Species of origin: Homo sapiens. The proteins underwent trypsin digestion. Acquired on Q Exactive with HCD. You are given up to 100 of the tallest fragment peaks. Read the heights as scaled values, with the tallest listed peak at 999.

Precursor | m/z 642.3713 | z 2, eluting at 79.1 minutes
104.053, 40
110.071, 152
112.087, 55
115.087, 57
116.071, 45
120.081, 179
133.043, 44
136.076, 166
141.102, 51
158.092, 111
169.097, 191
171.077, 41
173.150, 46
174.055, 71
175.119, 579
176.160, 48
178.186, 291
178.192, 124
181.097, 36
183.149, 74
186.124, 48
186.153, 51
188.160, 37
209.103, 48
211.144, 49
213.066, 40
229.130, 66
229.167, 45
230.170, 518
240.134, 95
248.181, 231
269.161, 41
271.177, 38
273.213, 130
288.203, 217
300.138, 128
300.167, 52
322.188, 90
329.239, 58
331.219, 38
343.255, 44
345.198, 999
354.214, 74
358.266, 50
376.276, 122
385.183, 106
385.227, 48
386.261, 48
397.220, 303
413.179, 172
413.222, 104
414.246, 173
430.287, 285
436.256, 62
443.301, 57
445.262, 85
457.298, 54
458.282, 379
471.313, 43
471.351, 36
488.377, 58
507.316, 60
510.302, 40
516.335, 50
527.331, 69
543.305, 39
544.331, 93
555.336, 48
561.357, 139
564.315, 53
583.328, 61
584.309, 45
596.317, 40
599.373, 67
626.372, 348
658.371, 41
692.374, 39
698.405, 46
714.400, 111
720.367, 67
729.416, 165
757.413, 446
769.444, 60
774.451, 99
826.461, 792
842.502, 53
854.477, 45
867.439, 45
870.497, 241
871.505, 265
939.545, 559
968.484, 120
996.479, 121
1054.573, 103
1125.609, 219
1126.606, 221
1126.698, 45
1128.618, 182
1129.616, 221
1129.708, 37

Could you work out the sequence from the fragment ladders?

Precursor m/z 642.3713, charge 2+, neutral mass 1282.728 Da.

y series read C-terminus first; origin at water plus a proton (19.018):
y1 175.119: +156.101 = R
y(n) 414.246: +239.127 = a gap, not read here
y(n) 527.331: +113.085 = L/I
y(n) 658.371: +131.040 = M
y(n) 729.416: +71.045 = A
y(n) 826.461: +97.045 = P
y(n) 939.545: +113.084 = L/I
From the last y ion to the intact peptide (MH+): 344.19 = D with the terminal +229.16

b fragments, read from the N-terminus, starting with one proton (1.007):
b1 345.198: +344.191 = D with the terminal +229.16
b2 458.282: +113.084 = L/I
b3 555.336: +97.054 = P
b4 626.372: +71.036 = A
b5 757.413: +131.041 = M
b6 870.497: +113.084 = L/I

Together the steps give (tmt)-DLPAML[239.127]R, with each open stretch written as its mass. Any L could be I.

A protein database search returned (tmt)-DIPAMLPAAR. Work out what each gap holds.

239.127 = PAA (calculated 239.127)
The peptide's calculated mass is 1282.727 Da.

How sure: 99%
Ion assignments: 345.198 (b1); 826.461 (y8); 175.119 (y1); 939.545 (y9); 230.170 (intact tag); 757.413 (b5); 458.282 (b2); 626.372 (b4); 397.220 (y4-NH3); 430.287 (a2); 871.505 (b6 13C); 870.497 (b6); 169.097 (int(PA)); 414.246 (y4); 729.416 (y7); 300.138 (int(PAM)); 158.092 (y1-NH3); 413.222 (int(IPAM)); 240.134 (int(PAA)); 183.149 (int(IP-CO)); 527.331 (y5); 229.130 (y2-NH3); 112.087 (immonium R-NH3); 842.502 (a6); 300.167 (y3-NH3); 141.102 (int(PA-CO)); 211.144 (int(IP)); 555.336 (b3); 658.371 (y6); 104.053 (immonium M); 510.302 (y5-NH3)